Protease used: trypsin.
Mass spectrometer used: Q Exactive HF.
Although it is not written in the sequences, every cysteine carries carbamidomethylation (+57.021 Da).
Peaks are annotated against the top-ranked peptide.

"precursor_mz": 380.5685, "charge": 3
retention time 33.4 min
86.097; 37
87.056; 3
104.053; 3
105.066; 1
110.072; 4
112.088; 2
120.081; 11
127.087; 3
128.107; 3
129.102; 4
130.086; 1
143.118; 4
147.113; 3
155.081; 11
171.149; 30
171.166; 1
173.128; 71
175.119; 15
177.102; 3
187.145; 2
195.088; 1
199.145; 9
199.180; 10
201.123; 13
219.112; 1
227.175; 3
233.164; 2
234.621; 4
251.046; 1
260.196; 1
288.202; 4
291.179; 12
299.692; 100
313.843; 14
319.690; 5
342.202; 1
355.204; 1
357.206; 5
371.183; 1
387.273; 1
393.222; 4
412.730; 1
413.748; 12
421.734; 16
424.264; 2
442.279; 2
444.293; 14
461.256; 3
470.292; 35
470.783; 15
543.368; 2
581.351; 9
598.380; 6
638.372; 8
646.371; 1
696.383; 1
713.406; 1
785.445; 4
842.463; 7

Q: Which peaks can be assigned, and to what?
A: {"175.119": "y1", "598.380": "y5", "299.692": "y5 2+", "713.406": "y6", "357.206": "y6 2+", "413.748": "y7 2+", "470.292": "y8 2+", "201.123": "b2", "581.351": "y5-NH3", "291.179": "y5-NH3 2+", "696.383": "y6-NH3", "173.128": "a2", "199.180": "int IL-CO", "227.175": "int IL", "342.202": "int LLD", "424.264": "int PAVR", "86.097": "Imm-L/I", "112.088": "Imm-R-NH3"}

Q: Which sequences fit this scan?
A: SILLDPAVRR - confident

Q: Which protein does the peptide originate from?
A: Multifunctional fusion protein (glyQS, Q0RP65), residues 518 to 527.

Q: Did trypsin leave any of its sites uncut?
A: Yes, 1: after R9.

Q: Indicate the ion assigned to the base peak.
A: m/z 299.692 is y5 2+: the last 5 residues (PAVRR), charge 2+.

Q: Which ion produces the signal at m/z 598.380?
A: The peak at m/z 598.380 belongs to y5, i.e. the last 5 residues (PAVRR), charge 1+.